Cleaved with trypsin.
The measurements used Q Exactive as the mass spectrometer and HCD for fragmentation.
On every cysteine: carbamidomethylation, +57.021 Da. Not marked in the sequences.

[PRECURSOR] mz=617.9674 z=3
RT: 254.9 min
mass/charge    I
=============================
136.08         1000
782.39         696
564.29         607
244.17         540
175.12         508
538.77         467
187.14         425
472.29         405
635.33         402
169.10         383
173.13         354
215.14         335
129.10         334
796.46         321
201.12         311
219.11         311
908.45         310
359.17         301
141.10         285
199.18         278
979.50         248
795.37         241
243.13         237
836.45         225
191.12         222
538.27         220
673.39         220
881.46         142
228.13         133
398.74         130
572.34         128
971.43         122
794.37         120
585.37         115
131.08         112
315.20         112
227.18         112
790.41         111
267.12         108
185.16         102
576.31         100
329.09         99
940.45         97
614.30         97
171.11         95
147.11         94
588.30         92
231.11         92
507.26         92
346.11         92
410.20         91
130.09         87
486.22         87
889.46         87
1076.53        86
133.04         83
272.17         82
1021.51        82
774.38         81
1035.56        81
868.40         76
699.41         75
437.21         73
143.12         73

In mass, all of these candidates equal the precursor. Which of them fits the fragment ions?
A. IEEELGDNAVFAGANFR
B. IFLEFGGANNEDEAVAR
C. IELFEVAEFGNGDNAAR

Chosen: A (IEEELGDNAVFAGANFR). b and y ions with a match: 9 for A, 1 for B and 3 for C.

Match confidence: firm
Ions assigned: 175.12 y1+; 215.14 a2+; 243.13 b2+; 507.26 y4+; 564.29 y5+; 614.30 b5+; 635.33 y6+; 782.39 y7+; 881.46 y8+; 971.43 b9+